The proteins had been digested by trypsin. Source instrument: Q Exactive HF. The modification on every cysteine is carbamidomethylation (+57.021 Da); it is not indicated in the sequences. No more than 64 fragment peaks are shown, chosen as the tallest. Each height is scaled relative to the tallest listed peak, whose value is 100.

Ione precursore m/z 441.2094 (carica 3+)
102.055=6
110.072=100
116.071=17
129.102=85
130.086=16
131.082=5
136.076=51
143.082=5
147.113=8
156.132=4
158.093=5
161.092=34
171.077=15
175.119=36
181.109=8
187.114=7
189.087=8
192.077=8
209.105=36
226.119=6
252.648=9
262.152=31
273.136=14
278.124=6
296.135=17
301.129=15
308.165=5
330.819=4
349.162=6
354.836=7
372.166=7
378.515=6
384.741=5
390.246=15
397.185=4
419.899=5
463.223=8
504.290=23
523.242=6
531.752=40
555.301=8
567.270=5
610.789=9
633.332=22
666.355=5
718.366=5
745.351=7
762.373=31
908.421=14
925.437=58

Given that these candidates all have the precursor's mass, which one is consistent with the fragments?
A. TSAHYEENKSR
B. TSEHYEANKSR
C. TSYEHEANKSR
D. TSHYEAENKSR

Final answer: A, TSAHYEENKSR. Matching the b and y ions to the spectrum gives 14 for A, 8 for B, 8 for C and 9 for D.

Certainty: almost certain, 99%
Fragment matches: 110.072 H immonium | 925.437 y7 | 136.076 Y immonium | 531.752 y8++ | 175.119 y1 | 209.105 int AH | 161.092 a2 | 762.373 y6 | 262.152 y2 | 504.290 y4 | 633.332 y5 | 296.135 int SAH | 171.077 b2-H2O | 390.246 y3 | 301.129 int HY | 273.136 int HY-CO | 610.789 y10++ | 252.648 y4++ | 463.223 y7++ | 181.109 int AH-CO | 189.087 b2 | 187.114 y3-NH3++ | 372.166 int AHY | 354.836 y8+++ | 745.351 y6-NH3 | 378.515 y9+++ | 278.124 int SAH-H2O | 102.055 E immonium | 523.242 y8-NH3++ | 567.270 y9++ | 158.093 y1-NH3 | 308.165 y5-H2O++ | 397.185 b4